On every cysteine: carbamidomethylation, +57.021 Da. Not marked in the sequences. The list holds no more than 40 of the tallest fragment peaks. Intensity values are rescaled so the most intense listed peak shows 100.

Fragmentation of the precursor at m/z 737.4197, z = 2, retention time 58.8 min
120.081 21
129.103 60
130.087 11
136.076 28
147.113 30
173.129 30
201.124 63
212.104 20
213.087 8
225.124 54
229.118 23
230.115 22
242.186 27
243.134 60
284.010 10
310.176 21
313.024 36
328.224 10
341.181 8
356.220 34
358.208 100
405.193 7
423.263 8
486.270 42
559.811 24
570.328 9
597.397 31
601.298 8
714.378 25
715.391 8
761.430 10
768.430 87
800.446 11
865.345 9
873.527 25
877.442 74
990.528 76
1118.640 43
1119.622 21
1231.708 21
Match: [Carbamyl]-KALKIYLDGAPNK
Certainty: 90%
Lower-ranked matches: none
Formula: C67H112N18O19; Matched intensity: 53%; Bond coverage: 9 of 12; Species: Homo sapiens; Measured neutral mass: 1472.825 Da; Stretches of unproven order: K1-A2, G9-A10, P11-N12
What each peak is: y1 +K = 147.113; y3 +PN = 358.208; y5 +GA = 486.270; y6 +D = 601.298; y7 +L = 714.378; y8 +Y = 877.442; y9 +I = 990.528; y10++ +K = 559.811; y11 +L = 1231.708; y1-H2O = 129.103; y1-NH3 = 130.087; y3-NH3 = 341.181; int LD-CO = 201.124; int PN = 212.104; int LD = 229.118; int LK = 242.186; Y immonium = 136.076

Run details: The sample analysed here came from Homo sapiens. Fragmentation used: HCD.